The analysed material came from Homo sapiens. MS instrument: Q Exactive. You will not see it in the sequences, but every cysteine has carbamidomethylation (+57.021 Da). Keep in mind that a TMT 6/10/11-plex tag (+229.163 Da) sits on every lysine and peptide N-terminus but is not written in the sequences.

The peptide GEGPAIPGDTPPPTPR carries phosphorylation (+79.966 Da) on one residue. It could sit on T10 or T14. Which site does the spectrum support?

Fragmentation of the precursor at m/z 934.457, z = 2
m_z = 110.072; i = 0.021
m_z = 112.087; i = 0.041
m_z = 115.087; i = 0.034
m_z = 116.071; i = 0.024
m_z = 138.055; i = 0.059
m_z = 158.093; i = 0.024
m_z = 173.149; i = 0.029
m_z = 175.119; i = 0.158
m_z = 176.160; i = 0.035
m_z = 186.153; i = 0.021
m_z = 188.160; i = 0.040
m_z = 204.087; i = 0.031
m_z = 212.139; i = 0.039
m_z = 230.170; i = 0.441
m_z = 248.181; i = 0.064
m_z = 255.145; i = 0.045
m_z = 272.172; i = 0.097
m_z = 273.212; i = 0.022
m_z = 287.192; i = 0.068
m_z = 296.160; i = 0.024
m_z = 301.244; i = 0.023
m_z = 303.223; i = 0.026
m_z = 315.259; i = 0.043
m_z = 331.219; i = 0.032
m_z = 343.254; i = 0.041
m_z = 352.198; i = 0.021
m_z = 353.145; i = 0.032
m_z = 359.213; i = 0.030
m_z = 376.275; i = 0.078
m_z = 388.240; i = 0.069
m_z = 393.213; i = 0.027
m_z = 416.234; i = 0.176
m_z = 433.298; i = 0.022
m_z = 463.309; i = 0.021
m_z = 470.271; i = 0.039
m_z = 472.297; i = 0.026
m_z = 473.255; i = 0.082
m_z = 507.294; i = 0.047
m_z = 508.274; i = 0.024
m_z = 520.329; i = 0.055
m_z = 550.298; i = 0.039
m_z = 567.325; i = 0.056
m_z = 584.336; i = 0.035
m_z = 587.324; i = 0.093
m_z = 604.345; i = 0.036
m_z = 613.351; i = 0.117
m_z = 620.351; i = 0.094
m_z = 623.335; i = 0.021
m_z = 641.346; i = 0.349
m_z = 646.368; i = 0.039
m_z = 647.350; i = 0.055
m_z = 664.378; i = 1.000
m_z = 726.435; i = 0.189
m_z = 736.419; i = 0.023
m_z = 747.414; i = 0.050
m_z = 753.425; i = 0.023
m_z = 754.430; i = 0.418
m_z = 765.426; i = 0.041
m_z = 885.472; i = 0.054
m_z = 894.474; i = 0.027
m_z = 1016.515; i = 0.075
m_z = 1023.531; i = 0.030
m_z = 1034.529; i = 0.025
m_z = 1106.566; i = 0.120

T10, not T14, is consistent with y4 at 470.271, y5 at 567.325 and y6 at 664.378. Result: site T10, GEGPAIPGDT[+79.9663]PPPTPR.

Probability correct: 0.99
Annotation: 175.12: y1 | 272.17: y2 | 470.27: y4 | 567.33: y5 | 664.38: y6 | 287.19: b1 | 416.23: b2 | 473.26: b3 | 641.35: b5 | 754.43: b6 | 1023.53: b9 | 158.09: y1-NH3 | 255.15: y2-NH3 | 550.30: y5-NH3 | 646.37: y6-H2O | 647.35: y6-NH3 | 747.41: y7-H3PO4 | 1016.52: y10-H3PO4 | 623.34: b5-H2O | 736.42: b6-H2O | 1106.57: b10-H3PO4 | 388.24: a2 | 613.35: a5 | 726.44: a6 | 885.47: precursor-H3PO4²⁺ | 296.16: PPT internal | 393.21: PPPT internal | 112.09: imm. R-NH3 | 230.17: cleaved tag